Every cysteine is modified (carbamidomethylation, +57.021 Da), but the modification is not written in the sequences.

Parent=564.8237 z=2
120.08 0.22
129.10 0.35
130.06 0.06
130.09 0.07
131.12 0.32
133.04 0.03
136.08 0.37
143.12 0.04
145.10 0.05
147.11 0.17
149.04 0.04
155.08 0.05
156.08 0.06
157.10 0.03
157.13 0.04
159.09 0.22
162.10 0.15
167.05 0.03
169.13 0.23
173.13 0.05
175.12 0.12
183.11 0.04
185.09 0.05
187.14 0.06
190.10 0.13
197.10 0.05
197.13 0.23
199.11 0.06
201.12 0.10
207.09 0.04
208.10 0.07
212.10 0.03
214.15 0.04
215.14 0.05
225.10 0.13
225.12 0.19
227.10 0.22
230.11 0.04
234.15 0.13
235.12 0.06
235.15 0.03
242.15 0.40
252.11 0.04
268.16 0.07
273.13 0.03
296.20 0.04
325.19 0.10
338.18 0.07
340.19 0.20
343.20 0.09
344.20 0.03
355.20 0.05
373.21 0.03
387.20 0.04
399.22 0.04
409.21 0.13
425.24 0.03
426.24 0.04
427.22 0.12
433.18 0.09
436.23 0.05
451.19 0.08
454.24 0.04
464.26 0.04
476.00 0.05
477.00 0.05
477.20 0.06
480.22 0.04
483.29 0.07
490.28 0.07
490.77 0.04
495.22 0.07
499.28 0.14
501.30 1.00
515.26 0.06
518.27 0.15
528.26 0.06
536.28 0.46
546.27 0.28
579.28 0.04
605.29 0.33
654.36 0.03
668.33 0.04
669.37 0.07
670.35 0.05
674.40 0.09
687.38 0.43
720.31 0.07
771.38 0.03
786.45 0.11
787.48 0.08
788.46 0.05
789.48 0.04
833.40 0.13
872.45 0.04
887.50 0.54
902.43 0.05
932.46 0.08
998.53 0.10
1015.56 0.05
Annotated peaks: 147.11 = y1, 234.15 = y2, 501.30 = y5, 687.38 = y6, 344.20 = y6(2+), 786.45 = y7, 887.50 = y8, 1015.56 = y9, 242.15 = b2, 343.20 = b3, 129.10 = y1-H2O, 130.09 = y1-NH3, 483.29 = y5-H2O, 669.37 = y6-H2O, 670.35 = y6-NH3, 998.53 = y9-NH3, 499.28 = y9-H2O(2+), 225.12 = b2-NH3, 325.19 = b3-H2O, 425.24 = b4-NH3, 214.15 = a2, 268.16 = internal PGI, 355.20 = internal PGIS, 515.26 = internal QTVW, 159.09 = W immonium
Best match: IQTVWPGISK 99%
Modified residues: none; Chemical formula: C53H85N13O14; Theoretical neutral mass: 1127.6339 Da; Cleavages seen: 7 of 9; Taxon: Dicentrarchus labrax; Residues the ladder does not order: P6-I8

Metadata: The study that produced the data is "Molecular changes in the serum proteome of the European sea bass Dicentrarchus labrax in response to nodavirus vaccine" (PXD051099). Source organism: Dicentrarchus labrax. Sample conditions: material: blood serum. The proteins were cleaved with trypsin. Acquisition was done on Orbitrap Exploris 480.